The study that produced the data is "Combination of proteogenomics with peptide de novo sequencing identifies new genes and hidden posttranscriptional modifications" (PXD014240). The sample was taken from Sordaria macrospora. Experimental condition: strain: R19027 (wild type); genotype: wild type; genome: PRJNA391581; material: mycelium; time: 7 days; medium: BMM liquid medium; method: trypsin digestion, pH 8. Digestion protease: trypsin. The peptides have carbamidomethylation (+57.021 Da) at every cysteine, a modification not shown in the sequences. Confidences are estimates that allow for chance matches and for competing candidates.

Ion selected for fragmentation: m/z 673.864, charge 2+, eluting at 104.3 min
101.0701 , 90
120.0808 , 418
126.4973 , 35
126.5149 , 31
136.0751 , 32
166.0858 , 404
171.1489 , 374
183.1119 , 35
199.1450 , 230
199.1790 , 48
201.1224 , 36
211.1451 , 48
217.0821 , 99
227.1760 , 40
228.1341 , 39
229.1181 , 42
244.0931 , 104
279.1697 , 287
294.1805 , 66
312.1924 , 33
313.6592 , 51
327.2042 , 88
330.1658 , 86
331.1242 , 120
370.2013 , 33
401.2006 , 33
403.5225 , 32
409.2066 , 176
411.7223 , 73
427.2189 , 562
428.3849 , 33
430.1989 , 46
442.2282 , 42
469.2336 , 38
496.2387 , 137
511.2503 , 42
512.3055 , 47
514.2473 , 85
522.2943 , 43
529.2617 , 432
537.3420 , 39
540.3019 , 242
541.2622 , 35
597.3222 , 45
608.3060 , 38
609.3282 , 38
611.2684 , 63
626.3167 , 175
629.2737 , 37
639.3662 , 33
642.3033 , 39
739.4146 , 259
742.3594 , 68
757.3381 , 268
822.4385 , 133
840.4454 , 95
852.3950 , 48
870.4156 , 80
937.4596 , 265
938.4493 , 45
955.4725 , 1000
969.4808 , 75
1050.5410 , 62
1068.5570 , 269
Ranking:
1. VVQDSPLTDLIF | high
Mods: none; Calculated mass: 1345.7129 Da; Cleavages seen: 9 of 11; From protein: Fumarylacetoacetase-like C-terminal domain-containing protein (SMACR_01852, A0A8S9A0D3); Position in protein: 216-227; Taxon: Sordaria macrospora; Measured neutral mass: 1345.713 Da; Order not fixed by the main ion series: L7-T8
Annotation:
101.0701 , 90 imm. Q
120.0808 , 418 imm. F
126.4973 , 35 ?
126.5149 , 31 ?
136.0751 , 32 ?
166.0858 , 404 y1
171.1489 , 374 a2
183.1119 , 35 ?
199.1450 , 230 b2
199.1790 , 48 internal LI-CO
201.1224 , 36 internal DL-CO
211.1451 , 48 internal PL
217.0821 , 99 internal TD
227.1760 , 40 internal LI
228.1341 , 39 internal VQ
229.1181 , 42 internal DL
244.0931 , 104 internal QD
279.1697 , 287 y2
294.1805 , 66 internal PLT-H2O
312.1924 , 33 internal PLT
313.6592 , 51 ?
327.2042 , 88 b3
330.1658 , 86 internal LTD
331.1242 , 120 internal QDS
370.2013 , 33 ?
401.2006 , 33 ?
403.5225 , 32 ?
409.2066 , 176 ?
411.7223 , 73 ?
427.2189 , 562 internal PLTD
428.3849 , 33 ?
430.1989 , 46 ?
442.2282 , 42 b4
469.2336 , 38 ?
496.2387 , 137 ?
511.2503 , 42 b5-H2O
512.3055 , 47 ?
514.2473 , 85 ?
522.2943 , 43 ?
529.2617 , 432 b5
537.3420 , 39 ?
540.3019 , 242 internal PLTDL
541.2622 , 35 ?
597.3222 , 45 ?
608.3060 , 38 b6-H2O
609.3282 , 38 ?
611.2684 , 63 ?
626.3167 , 175 b6
629.2737 , 37 ?
639.3662 , 33 ?
642.3033 , 39 ?
739.4146 , 259 ?
742.3594 , 68 ?
757.3381 , 268 ?
822.4385 , 133 b8-H2O
840.4454 , 95 b8
852.3950 , 48 ?
870.4156 , 80 ?
937.4596 , 265 b9-H2O
938.4493 , 45 b9-NH3
955.4725 , 1000 b9
969.4808 , 75 ?
1050.5410 , 62 b10-H2O
1068.5570 , 269 b10